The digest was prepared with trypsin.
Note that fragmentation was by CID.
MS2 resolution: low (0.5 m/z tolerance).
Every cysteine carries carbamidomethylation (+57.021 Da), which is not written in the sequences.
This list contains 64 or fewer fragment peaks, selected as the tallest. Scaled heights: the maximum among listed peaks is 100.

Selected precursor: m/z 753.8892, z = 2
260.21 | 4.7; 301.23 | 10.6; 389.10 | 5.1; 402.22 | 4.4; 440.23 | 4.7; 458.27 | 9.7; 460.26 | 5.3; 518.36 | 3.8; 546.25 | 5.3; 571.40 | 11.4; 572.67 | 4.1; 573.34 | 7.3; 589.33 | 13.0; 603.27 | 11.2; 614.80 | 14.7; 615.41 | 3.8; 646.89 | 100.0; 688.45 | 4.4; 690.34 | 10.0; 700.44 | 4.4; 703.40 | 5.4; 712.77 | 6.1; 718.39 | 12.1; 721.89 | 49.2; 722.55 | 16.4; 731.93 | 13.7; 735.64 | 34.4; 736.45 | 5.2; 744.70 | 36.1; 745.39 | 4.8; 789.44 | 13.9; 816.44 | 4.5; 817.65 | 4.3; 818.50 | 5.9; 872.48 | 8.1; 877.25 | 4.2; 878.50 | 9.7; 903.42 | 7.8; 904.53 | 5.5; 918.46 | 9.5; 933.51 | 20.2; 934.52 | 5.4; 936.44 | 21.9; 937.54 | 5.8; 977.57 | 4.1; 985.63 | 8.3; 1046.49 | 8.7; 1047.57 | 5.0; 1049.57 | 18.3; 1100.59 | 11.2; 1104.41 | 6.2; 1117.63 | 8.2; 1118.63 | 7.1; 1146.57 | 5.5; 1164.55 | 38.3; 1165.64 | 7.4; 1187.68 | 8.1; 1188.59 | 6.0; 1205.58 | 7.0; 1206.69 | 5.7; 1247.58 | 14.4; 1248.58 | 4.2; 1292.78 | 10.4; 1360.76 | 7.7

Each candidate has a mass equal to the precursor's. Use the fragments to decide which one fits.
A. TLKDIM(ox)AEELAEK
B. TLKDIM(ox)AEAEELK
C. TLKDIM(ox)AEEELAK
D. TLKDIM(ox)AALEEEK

It's B: TLKDIM(ox)AEAEELK.

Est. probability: 99%
Ions assigned: y2 260.21, b4-18 440.23, b4 458.27, y4 518.36, b5 571.40, y5 589.33, y11(2+) 646.89, y12(2+) 703.40, y6 or b6 718.39, precursor-18(2+) 744.70, y7 or b7 789.44, b8 918.46, y8 936.44, y8 isotope 937.54, y9 1049.57, b10-18 1100.59, y10-18 1146.57, y10 1164.55, y10 isotope 1165.64, b11 1247.58, b11 isotope 1248.58, y11 1292.78, b12 1360.76